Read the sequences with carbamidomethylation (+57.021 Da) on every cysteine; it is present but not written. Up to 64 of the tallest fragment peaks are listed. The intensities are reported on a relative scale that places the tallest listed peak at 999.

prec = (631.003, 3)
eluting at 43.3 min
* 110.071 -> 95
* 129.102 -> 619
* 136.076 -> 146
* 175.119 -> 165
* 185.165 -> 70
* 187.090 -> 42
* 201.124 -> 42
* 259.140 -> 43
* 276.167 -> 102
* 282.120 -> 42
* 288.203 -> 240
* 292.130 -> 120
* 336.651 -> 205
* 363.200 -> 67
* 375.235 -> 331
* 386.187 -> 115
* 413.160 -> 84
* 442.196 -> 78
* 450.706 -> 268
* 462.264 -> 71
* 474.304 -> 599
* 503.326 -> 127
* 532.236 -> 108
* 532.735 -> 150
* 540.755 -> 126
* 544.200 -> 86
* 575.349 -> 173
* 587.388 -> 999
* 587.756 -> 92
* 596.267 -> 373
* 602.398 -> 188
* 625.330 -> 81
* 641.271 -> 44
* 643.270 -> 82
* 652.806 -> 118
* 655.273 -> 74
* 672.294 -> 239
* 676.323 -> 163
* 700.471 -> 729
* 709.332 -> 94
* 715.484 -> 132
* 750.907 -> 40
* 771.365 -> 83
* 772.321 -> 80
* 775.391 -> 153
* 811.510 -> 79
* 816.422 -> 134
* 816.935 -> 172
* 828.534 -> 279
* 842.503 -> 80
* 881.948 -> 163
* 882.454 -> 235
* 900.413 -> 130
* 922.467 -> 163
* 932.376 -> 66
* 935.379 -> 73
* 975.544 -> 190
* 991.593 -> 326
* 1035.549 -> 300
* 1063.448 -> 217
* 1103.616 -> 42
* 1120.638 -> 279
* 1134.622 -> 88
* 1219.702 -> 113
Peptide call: KMMSGHVEYQILVVTR, probability 0.99
Modifications: none; Calculated mass: 1889.9856 Da; Explained intensity: 64%; Bond coverage: 13 of 15; Observed mass: 1889.987 Da; Residues the ladder does not order: S4-H6
Peak annotations: 175.119 is y1, 276.167 is y2, 375.235 is y3, 474.304 is y4, 587.388 is y5, 700.471 is y6, 828.534 is y7, 991.593 is y8, 1120.638 is y9, 1219.702 is y10, 750.907 is y13++, 816.422 is y14++, 881.948 is y15++, 672.294 is b6, 336.651 is b6++, 771.365 is b7, 386.187 is b7++, 900.413 is b8, 450.706 is b8++, 532.236 is b9++, 596.267 is b10++, 652.806 is b11++, 259.140 is y2-NH3, 811.510 is y7-NH3, 1103.616 is y9-NH3, 187.090 is b3-H2O++, 655.273 is b6-NH3, 442.196 is b8-NH3++, 587.756 is b10-NH3++, 625.330 is precursor-NH3+++, 201.124 is int(VT), 282.120 is int(SGH), 292.130 is int(YQ), 413.160 is int(MSGH), 110.071 is imm(H), 136.076 is imm(Y), 882.454 is y15++ 13C

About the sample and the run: This sample is of Homo sapiens origin. The spectra were recorded with HCD fragmentation.